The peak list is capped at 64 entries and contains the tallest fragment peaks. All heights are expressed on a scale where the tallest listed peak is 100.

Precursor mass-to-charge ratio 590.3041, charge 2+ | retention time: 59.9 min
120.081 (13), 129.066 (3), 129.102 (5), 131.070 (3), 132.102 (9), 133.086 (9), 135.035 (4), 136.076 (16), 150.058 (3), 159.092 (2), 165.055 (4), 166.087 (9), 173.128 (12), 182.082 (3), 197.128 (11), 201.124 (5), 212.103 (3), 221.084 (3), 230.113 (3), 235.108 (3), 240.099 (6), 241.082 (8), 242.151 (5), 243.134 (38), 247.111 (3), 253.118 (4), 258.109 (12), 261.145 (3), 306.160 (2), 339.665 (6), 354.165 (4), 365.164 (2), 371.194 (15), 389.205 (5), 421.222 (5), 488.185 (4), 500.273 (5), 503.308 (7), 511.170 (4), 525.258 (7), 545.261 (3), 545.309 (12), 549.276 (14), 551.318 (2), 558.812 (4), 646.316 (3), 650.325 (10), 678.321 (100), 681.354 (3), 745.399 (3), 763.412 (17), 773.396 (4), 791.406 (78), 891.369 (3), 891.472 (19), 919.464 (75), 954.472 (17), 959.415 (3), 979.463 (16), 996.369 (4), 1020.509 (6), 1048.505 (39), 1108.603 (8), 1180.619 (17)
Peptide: RTYQEIQEL
Match probability: 99%
Monoisotopic mass: 1178.5932 Da
Intensity explained: 67%
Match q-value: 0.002
Protein match: Chondroitin sulfate synthase 2 (CHPF, Q8IZ52)
Protein positions: 347-355
Species: Homo sapiens
Measured neutral mass: 1178.594 Da
Fragment assignments:
y1 +L	132.10
y2 +E	261.15
y3 +Q	389.21
b3 +RTY	421.22
b4 +Q	549.28
b5 +E	678.32
b5++	339.67
b6 +I	791.41
b7 +Q	919.46
b8 +E	1048.51
y2-H2O	243.13
y3-H2O	371.19
b6-H2O	773.40
a5	650.33
a6	763.41
a7	891.47
a8	1020.51
int. QE-CO	230.11
int. QE-H2O	240.10
int. IQ	242.15
int. QE	258.11
Imm-Y	136.08

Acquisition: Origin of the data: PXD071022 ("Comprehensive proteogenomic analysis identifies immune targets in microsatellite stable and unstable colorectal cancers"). Material from Homo sapiens was analysed. A protease was not used on the sample before the peptides were measured. The mass spectrometer was Orbitrap Ascend.